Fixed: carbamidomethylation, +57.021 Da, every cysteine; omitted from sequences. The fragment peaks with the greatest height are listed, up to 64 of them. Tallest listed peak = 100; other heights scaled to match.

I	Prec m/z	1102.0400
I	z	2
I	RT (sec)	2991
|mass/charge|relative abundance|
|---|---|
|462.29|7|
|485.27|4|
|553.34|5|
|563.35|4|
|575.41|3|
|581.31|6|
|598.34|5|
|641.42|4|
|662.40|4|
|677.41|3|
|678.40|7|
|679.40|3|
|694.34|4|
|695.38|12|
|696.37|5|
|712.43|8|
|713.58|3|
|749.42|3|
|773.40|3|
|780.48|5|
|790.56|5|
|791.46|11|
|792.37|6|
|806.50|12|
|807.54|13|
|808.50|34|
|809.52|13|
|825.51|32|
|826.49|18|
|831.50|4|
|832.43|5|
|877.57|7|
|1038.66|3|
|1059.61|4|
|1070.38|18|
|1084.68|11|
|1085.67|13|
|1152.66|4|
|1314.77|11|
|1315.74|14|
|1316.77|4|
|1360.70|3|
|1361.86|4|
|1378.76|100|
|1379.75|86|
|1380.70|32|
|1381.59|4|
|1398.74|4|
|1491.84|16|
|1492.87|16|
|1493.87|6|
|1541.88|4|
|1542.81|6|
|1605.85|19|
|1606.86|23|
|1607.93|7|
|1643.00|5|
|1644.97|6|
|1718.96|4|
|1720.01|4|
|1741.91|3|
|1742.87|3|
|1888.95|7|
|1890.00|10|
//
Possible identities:
#1 AGLNEINLPEM(+15.99)QAGSSIM(+15.99)PAK | near certain
Modifications: oxidation on M11 and oxidation on M18 | Elemental formula: C92H155N25O33S2 | Theoretical neutral mass: 2202.0661 Da | Precursor error: -0.3 ppm | Intensity explained: 69% | Backbone bonds with an ion: 13 of 20 | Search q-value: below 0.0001 | Measured neutral mass: 2202.065 Da
Marked peaks:
1378.76  y13
1379.75  y13 isotope
808.50  b8-17
825.51  b8
1606.86  y15 isotope
1605.85  y15
826.49  b8 isotope
1491.84  y14
1492.87  y14 isotope
809.52  b8-17 isotope
807.54  b8-18
695.38  b7-17
806.50  y8
712.43  b7
462.29  y4
1888.95  b18
877.57  y9
581.31  b6-17
696.37  b7-17 isotope
598.34  b6
662.40  y6
1152.66  y11
485.27  b5
1720.01  y16 isotope
1718.96  y16
1541.88  b15
694.34  b7-18
641.42  y12^2+
713.58  b7 isotope
749.42  y7
1741.91  b17
575.41  y5
1360.70  y13-18
1742.87  b17 isotope

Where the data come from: Sample: Cutibacterium granulosum DSM 20700. Proteins were proteolysed with trypsin. Spectra were acquired by CID fragmentation; the instrument was Orbitrap Fusion Lumos. The fragment scans are low resolution (about ±0.5 m/z).